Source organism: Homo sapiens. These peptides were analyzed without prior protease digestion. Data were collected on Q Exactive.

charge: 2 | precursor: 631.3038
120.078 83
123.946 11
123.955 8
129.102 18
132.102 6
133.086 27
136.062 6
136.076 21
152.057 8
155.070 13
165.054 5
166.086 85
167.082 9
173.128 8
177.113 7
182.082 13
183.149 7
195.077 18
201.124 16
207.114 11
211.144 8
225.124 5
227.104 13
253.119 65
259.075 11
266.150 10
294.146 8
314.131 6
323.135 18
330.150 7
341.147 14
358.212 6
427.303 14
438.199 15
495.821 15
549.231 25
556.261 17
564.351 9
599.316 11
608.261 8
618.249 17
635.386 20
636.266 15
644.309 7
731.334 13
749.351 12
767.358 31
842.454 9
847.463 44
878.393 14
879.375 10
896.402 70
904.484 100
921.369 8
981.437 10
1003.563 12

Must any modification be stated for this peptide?
No, none to report.

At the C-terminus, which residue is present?
Phenylalanine, symbol F.

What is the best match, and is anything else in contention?
EPNPESLELSF
Match confidence: secure, 99%
Alternative assignments: nothing close

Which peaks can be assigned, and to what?
* 166.086 = y1
* 253.119 = y2
* 227.104 = b2
* 341.147 = b3
* 438.199 = b4
* 767.358 = b7
* 896.402 = b8
* 323.135 = b3-H2O
* 549.231 = b5-H2O
* 636.266 = b6-H2O
* 749.351 = b7-H2O
* 878.393 = b8-H2O
* 879.375 = b8-NH3
* 556.261 = int PESLE

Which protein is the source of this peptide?
Hypoxia-inducible factor 1-alpha (HIF1A, Q16665), residues 479 to 489.

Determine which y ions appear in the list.
y1 and y2.

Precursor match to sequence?
A theoretical m/z of 631.3010 puts the error at +4.5 ppm.

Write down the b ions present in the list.
b2, b3, b4, b7 and b8.